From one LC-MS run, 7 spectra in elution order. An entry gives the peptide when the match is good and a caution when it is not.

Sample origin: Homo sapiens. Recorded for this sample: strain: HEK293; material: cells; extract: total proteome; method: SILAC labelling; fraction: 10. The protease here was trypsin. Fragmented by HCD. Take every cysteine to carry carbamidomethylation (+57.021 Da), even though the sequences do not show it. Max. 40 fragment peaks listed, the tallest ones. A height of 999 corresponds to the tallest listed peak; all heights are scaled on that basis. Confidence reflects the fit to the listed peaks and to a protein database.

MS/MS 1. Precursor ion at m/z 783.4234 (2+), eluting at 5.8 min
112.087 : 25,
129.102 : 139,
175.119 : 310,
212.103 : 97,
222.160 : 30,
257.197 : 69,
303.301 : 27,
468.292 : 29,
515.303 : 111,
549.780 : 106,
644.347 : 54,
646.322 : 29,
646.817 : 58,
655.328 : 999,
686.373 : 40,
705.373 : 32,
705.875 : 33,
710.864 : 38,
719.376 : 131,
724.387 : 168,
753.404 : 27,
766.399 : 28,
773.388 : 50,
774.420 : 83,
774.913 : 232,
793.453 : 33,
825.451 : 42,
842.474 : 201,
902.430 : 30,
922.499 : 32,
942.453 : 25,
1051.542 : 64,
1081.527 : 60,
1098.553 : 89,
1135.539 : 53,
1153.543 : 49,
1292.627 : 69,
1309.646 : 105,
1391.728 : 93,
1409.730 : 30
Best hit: KKPNPVEEEPSRR
ID confidence: confident
Other possibilities: none in contention
Formula: C66H112N22O22 | Matched intensity: 76% | Bond coverage: 8 of 12
Ions assigned: 655.328 -> y11^2+; 175.119 -> y1; 774.913 -> precursor-NH3^2+; 719.376 -> y12^2+; 515.303 -> y4; 549.780 -> y9^2+; 1309.646 -> y11; 212.103 -> int. PN; 1391.728 -> b12; 1098.553 -> y9; 774.420 -> precursor-H2O^2+; 257.197 -> b2; 1292.627 -> y11-NH3; 1051.542 -> b9; 1081.527 -> y9-NH3; 646.817 -> y11-NH3^2+; 644.347 -> y5; 773.388 -> y6; 710.864 -> y12-NH3^2+; 793.453 -> b7; 922.499 -> b8; 902.430 -> y7; 646.322 -> y11-H2O^2+; 468.292 -> b4; 112.087 -> R-NH3 immonium

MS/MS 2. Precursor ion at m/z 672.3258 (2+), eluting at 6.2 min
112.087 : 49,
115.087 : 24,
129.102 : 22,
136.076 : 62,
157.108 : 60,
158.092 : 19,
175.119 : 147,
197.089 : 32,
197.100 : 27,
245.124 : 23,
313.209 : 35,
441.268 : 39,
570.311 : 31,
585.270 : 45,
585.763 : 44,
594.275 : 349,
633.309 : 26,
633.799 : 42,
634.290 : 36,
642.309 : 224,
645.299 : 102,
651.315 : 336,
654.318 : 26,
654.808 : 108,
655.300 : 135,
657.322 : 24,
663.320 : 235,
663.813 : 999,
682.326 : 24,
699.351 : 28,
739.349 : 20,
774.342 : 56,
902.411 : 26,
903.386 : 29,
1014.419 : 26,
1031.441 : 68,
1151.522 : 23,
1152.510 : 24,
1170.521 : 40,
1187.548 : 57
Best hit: RRQEEGYYSR
ID confidence: confident
Other possibilities: none in contention
Formula: C56H86N20O19 | Matched intensity: 71% | Bond coverage: 6 of 9
Ions assigned: 663.813 -> precursor-NH3^2+; 594.275 -> y9^2+; 663.320 -> precursor-H2O^2+; 175.119 -> y1; 645.299 -> y5; 1031.441 -> y8; 136.076 -> Y immonium; 157.108 -> y1-H2O; 1187.548 -> y9; 774.342 -> y6; 112.087 -> R-NH3 immonium; 585.270 -> b9^2+; 585.763 -> y9-NH3^2+; 1170.521 -> y9-NH3; 441.268 -> b3; 313.209 -> b2; 570.311 -> b4; 903.386 -> y7; 699.351 -> b5; 902.411 -> b7-NH3; 1014.419 -> y8-NH3; 682.326 -> b5-NH3; 1152.510 -> b9-NH3; 1151.522 -> b9-H2O; 245.124 -> y2-NH3; 739.349 -> b6-NH3; 158.092 -> y1-NH3

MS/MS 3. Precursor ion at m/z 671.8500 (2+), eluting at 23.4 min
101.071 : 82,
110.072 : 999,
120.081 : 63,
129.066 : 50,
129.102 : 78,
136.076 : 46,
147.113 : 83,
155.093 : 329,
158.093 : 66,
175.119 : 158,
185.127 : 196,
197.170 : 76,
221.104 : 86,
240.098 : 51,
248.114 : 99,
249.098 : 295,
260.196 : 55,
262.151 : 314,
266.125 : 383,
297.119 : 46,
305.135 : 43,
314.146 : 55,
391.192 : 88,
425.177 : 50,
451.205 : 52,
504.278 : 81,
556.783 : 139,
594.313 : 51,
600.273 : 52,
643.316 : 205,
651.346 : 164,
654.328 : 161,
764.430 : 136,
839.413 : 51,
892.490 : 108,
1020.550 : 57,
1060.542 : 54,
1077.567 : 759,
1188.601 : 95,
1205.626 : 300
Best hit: HQGQQLFIESR
ID confidence: confident
Other possibilities: none in contention
Formula: C58H91N19O18 | Matched intensity: 73% | Bond coverage: 10 of 10
Ions assigned: 110.072 -> H immonium; 1077.567 -> y9; 266.125 -> b2; 262.151 -> y2; 1205.626 -> y10; 249.098 -> b2-NH3; 651.346 -> y5; 175.119 -> y1; 764.430 -> y6; 892.490 -> y7; 248.114 -> b2-H2O; 1188.601 -> y10-NH3; 391.192 -> y3; 101.071 -> Q immonium; 504.278 -> y4; 158.093 -> y1-NH3; 120.081 -> F immonium; 1020.550 -> y8; 314.146 -> int. QGQ; 1060.542 -> y9-NH3; 451.205 -> b4; 839.413 -> b7; 594.313 -> y10-H2O^2+; 305.135 -> b3-H2O

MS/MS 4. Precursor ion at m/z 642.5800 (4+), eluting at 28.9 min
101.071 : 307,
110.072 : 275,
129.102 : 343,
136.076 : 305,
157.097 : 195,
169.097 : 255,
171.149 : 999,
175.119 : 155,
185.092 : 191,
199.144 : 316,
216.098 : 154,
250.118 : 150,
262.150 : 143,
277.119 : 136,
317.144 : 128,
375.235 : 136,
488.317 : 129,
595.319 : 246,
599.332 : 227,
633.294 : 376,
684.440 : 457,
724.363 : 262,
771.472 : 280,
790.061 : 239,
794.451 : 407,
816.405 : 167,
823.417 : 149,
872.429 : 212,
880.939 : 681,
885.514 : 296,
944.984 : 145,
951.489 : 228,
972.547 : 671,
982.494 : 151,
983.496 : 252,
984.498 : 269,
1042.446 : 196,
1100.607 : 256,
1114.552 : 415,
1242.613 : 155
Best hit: VVTTNYKPVANHQYNIEYERK at M+1
ID confidence: tentative
Other possibilities: VVTTN(+0.98)YKPVANHQYNIEYERK (doubtful)
The extra dalton could be deamidation or an isotope peak.
Ions assigned (first sequence): 171.149 -> a2; 880.939 -> y14^2+; 1114.552 -> y8; 129.102 -> y1-H2O; 199.144 -> b2; 101.071 -> Q immonium; 136.076 -> Y immonium; 110.072 -> H immonium; 724.363 -> y5; 595.319 -> y4; 790.061 -> y19^3+; 951.489 -> y7; 872.429 -> y14-NH3^2+; 1242.613 -> y9; 216.098 -> int. TN; 944.984 -> y15^2+; 317.144 -> int. TTN

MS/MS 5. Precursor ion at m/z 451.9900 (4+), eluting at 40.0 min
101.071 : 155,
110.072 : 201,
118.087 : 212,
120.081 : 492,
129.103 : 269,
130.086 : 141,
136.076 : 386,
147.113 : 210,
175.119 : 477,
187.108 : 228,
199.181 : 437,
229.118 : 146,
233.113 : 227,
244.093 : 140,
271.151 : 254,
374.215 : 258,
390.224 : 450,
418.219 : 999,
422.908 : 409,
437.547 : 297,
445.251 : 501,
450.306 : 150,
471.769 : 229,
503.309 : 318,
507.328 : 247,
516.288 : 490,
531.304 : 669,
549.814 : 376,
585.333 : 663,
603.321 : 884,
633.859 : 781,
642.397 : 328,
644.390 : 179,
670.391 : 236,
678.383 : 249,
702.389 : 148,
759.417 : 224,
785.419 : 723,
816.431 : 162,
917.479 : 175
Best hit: RNFILDQTNVSAAAQR at M+1
ID confidence: leaning
Other possibilities: RNFILDQ(+0.98)TNVSAAAQR (doubtful)
The extra dalton could be deamidation or an isotope peak.
Ions assigned (first sequence): 418.219 -> b3; 603.321 -> y6; 531.304 -> b4; 445.251 -> y4; 120.081 -> F immonium; 516.288 -> y5; 175.119 -> y1; 390.224 -> a3; 503.309 -> a4; 374.215 -> y3; 271.151 -> b2; 187.108 -> int. VS; 759.417 -> b6; 644.390 -> b5; 917.479 -> y9; 816.431 -> y8; 101.071 -> Q immonium; 702.389 -> y7; 229.118 -> int. LD; 244.093 -> int. DQ

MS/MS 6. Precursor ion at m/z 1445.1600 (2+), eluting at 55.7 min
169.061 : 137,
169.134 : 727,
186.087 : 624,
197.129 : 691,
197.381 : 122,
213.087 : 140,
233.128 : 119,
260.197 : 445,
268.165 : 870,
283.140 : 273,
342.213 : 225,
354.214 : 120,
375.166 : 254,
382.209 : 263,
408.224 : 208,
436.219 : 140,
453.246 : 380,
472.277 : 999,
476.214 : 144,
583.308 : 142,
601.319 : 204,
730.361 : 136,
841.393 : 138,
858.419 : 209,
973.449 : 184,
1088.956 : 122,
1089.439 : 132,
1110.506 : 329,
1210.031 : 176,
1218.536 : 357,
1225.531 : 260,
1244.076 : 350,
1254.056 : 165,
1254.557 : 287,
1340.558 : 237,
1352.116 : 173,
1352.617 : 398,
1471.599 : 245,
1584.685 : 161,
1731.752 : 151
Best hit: GQPVAPYNTTQFLMDDHDQEEPDLK at M+1
ID confidence: fairly confident
Other possibilities: none in contention
Formula: C125H186N32O45S | Matched intensity: 89% | Bond coverage: 16 of 24
Ions assigned: 472.277 -> y4; 268.165 -> int. PVA; 169.134 -> int. PV-CO; 197.129 -> int. PV; 186.087 -> b2; 260.197 -> y2; 1352.617 -> y23^2+ 13C; 453.246 -> b5; 1218.536 -> y20^2+; 1110.506 -> y9; 1254.557 -> y21^2+ 13C; 283.140 -> b3; 382.209 -> b4; 1225.531 -> y10; 375.166 -> int. PYN; 1471.599 -> y12; 1340.558 -> y11; 858.419 -> y7; 601.319 -> y5; 973.449 -> y8; 1210.031 -> y20-NH3^2+; 1352.116 -> y23^2+; 1254.056 -> y21^2+; 1584.685 -> y13; 1731.752 -> y14; 476.214 -> int. PYNT; 583.308 -> y5-H2O; 213.087 -> int. PD; 436.219 -> b5-NH3; 841.393 -> y7-NH3; 169.061 -> b2-NH3; 730.361 -> y6; 354.214 -> a4

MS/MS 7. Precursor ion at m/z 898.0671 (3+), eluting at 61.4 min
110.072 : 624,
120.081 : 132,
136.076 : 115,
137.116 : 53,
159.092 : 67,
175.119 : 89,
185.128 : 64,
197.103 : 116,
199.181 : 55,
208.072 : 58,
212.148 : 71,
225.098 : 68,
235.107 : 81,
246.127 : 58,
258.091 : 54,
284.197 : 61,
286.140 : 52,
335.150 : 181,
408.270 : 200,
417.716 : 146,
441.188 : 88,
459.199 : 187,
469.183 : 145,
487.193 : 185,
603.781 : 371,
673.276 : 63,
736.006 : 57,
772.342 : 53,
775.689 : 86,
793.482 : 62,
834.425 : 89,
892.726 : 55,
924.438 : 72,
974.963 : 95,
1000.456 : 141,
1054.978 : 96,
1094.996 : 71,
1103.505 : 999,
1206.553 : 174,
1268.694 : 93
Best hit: DFSHPCTWQVLDGAEDTLRECR
ID confidence: fairly confident
Other possibilities: none in contention
Formula: C113H170N34O39S2 | Matched intensity: 76% | Bond coverage: 9 of 21
Ions assigned: 1103.505 -> y18^2+; 110.072 -> H immonium; 603.781 -> y10^2+; 459.199 -> a4; 487.193 -> b4; 335.150 -> y2; 1206.553 -> y10; 417.716 -> y6^2+; 469.183 -> b4-H2O; 120.081 -> F immonium; 197.103 -> int. SH-CO; 1054.978 -> y17^2+; 974.963 -> y16^2+; 175.119 -> y1; 834.425 -> y6; 235.107 -> a2; 924.438 -> y15^2+; 1094.996 -> y18-NH3^2+; 225.098 -> int. SH; 159.092 -> W immonium; 673.276 -> int. PCTWQ; 258.091 -> int. PC; 772.342 -> b13^2+; 286.140 -> int. LDG